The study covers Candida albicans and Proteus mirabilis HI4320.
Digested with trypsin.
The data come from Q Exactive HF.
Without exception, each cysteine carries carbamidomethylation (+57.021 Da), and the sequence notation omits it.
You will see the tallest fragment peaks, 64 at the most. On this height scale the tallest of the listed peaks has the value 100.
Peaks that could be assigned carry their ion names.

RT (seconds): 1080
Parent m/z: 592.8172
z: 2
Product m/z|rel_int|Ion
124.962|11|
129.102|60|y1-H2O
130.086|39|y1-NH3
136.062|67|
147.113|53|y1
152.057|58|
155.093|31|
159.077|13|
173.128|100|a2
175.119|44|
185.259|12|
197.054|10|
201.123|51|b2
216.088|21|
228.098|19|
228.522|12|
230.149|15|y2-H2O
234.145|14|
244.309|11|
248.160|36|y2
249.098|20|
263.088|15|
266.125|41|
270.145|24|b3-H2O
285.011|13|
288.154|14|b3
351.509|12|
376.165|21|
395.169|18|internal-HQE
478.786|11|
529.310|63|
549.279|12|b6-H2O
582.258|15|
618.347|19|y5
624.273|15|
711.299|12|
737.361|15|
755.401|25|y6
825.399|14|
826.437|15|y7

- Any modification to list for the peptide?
  No modification to report.

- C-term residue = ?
  Lysine, K.

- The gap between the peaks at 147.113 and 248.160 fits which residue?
  That is a gap of 101.047, so it matches threonine (T) (residue mass 101.048).

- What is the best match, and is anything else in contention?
  ISSAAHQELTK
Probability: 99%

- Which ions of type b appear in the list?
  b2 and b3.

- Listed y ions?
  y1, y2, y5, y6 and y7.

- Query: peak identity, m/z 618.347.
  m/z 618.347 is due to y5, that is, the last 5 residues (QELTK), charge 1+.

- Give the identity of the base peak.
  The annotation at m/z 173.128 is a2, which stands for the first 2 residues (IS), charge 1+, minus CO.